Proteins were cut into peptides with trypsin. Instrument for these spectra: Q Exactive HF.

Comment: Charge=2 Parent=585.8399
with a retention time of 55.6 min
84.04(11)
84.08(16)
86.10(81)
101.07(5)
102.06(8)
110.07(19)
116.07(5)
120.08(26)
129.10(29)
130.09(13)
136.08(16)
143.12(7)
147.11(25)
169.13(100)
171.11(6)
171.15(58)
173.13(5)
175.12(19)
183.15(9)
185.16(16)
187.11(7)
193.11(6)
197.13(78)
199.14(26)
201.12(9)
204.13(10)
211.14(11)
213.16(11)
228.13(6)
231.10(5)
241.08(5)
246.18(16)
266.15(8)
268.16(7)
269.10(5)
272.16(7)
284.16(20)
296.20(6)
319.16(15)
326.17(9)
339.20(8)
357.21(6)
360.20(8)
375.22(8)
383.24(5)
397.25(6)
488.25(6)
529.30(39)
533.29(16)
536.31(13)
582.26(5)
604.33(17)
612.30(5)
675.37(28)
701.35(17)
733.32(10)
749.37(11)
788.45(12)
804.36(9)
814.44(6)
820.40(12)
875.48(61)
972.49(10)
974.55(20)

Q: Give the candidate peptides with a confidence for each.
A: VPVSLAAGTEVK
Reliability: 99%
Could also be: none

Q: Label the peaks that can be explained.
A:
84.04: immonium E-H2O
84.08: immonium K-NH3
86.10: immonium L/I
102.06: immonium E
129.10: y1-H2O
130.09: y1-NH3
147.11: y1
169.13: a2
173.13: SL-CO internal
187.11: VS internal
197.13: b2
201.12: SL internal
231.10: TE internal
246.18: y2
266.15: PVS-H2O internal
272.16: SLA internal
284.16: PVS internal
296.20: b3
357.21: y3-H2O
375.22: y3
533.29: y5
536.31: y11^2
604.33: y6
675.37: y7
788.45: y8
875.48: y9
974.55: y10

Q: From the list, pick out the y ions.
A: y1, y2, y3, y5, y6, y7, y8, y9, y10 and y11.

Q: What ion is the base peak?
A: At m/z 169.13 the ion is a2, which denotes the first 2 residues (VP), charge 1+, minus CO.